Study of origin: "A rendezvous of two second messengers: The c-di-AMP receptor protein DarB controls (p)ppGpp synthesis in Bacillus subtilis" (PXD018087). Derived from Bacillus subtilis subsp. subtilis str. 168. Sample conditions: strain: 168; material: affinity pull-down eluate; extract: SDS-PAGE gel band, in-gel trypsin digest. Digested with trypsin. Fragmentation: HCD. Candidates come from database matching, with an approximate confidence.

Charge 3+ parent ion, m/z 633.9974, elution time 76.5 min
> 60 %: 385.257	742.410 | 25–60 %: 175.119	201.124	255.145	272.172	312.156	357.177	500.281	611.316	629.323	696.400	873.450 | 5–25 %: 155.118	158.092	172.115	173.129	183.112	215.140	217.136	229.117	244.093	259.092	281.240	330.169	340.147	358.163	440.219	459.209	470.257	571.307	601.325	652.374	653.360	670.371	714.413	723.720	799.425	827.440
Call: LDQITVEEVMLT[+27.9949]DIPR
Posterior probability: 90%
Alternative assignments: -
PTMs: formylation on T12 | Formula: C82H138N20O29S | Theoretical neutral mass: 1898.9659 Da | Intensity explained: 80% | Bonds covered: 13 of 15 | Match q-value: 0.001
Fragment ions: y1 (175.119); y2 (272.172); y3 (385.257); y4 (500.281); y5 (629.323); y6 (742.410); y7 (873.450); b2 (229.117); b3 (357.177); b4 (470.257); b5 (571.307); b6 (670.371); b7 (799.425); y1-NH3 (158.092); y2-NH3 (255.145); y5-H2O (611.316); y14-H2O 2+ (827.440); b3-NH3 (340.147); b6-H2O (652.374); b6-NH3 (653.360); a2 (201.124); internal IT (215.140); internal DQ (244.093); internal EE (259.092); internal VEE (358.163); internal TVEE (459.209)